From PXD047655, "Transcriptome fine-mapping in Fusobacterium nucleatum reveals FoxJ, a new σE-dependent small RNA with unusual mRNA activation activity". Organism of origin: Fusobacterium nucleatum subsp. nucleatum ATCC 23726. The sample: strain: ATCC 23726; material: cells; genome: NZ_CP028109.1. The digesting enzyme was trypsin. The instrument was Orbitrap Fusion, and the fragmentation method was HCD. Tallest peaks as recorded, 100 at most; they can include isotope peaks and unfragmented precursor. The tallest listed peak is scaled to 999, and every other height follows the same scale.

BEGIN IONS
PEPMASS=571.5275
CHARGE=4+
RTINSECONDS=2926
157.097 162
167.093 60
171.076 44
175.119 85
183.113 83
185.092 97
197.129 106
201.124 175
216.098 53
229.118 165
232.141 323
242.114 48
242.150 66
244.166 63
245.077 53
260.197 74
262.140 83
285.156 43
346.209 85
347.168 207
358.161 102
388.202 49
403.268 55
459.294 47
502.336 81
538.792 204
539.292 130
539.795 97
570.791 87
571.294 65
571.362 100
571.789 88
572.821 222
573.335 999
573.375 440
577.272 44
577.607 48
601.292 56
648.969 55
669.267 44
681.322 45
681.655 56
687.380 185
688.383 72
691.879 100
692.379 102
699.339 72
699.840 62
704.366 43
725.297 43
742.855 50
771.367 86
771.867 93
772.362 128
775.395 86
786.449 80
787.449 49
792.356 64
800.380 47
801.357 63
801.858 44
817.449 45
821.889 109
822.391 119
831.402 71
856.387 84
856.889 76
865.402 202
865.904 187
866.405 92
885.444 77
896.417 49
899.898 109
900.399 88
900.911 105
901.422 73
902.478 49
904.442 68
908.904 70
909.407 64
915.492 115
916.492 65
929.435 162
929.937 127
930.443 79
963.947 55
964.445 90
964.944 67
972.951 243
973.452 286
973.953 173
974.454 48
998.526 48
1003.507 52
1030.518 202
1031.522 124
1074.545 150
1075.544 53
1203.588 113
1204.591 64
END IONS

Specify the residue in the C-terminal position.
Residue: lysine (K).

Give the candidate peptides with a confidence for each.
AAVPSGASTGSH[+57.0215]EAVELRDEDK 90%

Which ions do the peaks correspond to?
973.452 y(18)(2+) M+1
972.951 y(18)(2+)
865.402 y(15)(2+)
865.904 y(15)(2+) M+1
973.953 y(18)(2+) M+2
929.435 y(17)(2+)
1074.545 y(9)
772.362 y(13)(2+) M+2
929.937 y(17)(2+) M+1
822.391 y(14)(2+) M+1
1203.588 y(10)
821.889 y(14)(2+)
771.867 y(13)(2+) M+1
866.405 y(15)(2+) M+2
964.445 y(18)-NH3(2+)
775.395 y(6)
771.367 y(13)(2+)
262.140 y(2)
930.443 y(17)(2+) M+2
699.339 y(11)(2+)
904.442 y(7)
964.944 y(18)-NH3(2+) M+1
242.150 b(3)
1204.591 y(10) M+1
699.840 y(11)(2+) M+1
681.655 y(19)(3+) M+1
963.947 y(18)-H2O(2+)
648.969 y(18)(3+)
1075.544 y(9) M+1
216.098 internal SGA
1003.507 y(8)
742.855 y(12)(2+)
388.202 y(6)(2+)
577.607 y(15)(3+) M+1
242.114 internal PSG
974.454 y(18)(2+) M+3
681.322 y(19)(3+)
577.272 y(15)(3+)

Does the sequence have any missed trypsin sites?
The missed-cleavage count is 1, with no cut after R18.

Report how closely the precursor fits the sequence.
m/z (calc) = 571.5266; error = +1.5 ppm.

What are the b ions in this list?
b3.